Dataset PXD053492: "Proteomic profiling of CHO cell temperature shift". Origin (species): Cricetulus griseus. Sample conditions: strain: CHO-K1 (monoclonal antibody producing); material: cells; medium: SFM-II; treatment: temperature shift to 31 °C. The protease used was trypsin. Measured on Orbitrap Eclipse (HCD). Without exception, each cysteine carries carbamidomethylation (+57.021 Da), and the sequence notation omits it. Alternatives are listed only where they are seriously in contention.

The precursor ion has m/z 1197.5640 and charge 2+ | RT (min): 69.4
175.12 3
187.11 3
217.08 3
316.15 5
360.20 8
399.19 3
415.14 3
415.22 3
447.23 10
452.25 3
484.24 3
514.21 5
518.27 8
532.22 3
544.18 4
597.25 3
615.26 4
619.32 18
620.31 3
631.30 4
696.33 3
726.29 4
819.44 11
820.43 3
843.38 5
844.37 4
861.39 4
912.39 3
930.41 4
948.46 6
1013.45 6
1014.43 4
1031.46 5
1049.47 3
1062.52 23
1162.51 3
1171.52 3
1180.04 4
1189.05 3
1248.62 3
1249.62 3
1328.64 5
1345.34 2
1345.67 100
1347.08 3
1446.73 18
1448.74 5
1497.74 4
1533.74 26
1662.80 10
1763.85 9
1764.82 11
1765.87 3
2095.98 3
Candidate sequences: {"VSIDSETESTPSVNESITASGQR": "secure, 99%"}
Calculated monoisotopic mass: 2393.1194 Da
Intensity explained: 76%
Bonds covered: 16 of 22
Neutral mass: 2393.113 Da
Assignments:
175.12 3 y_1
187.11 3 b_2
217.08 3 internal-SE
316.15 5 internal-SID
360.20 8 y_3
399.19 3 unassigned
415.14 3 unassigned
415.22 3 b_4
447.23 10 y_4
452.25 3 unassigned
484.24 3 b_5-H2O
514.21 5 unassigned
518.27 8 y_5
532.22 3 unassigned
544.18 4 unassigned
597.25 3 unassigned
615.26 4 unassigned
619.32 18 y_6
620.31 3 unassigned
631.30 4 b_6
696.33 3 unassigned
726.29 4 unassigned
819.44 11 y_8
820.43 3 unassigned
843.38 5 b_8-H2O
844.37 4 unassigned
861.39 4 b_8
912.39 3 unassigned
930.41 4 b_9-H2O
948.46 6 y_9
1013.45 6 unassigned
1014.43 4 unassigned
1031.46 5 b_10-H2O
1049.47 3 b_10
1062.52 23 y_10
1162.51 3 unassigned
1171.52 3 unassigned
1180.04 4 unassigned
1189.05 3 precursor-NH3²⁺
1248.62 3 y_12
1249.62 3 y_12 isotope
1328.64 5 y_13-NH3
1345.34 2 unassigned
1345.67 100 y_13
1347.08 3 unassigned
1446.73 18 y_14
1448.74 5 unassigned
1497.74 4 unassigned
1533.74 26 y_15
1662.80 10 y_16
1763.85 9 y_17
1764.82 11 unassigned
1765.87 3 unassigned
2095.98 3 unassigned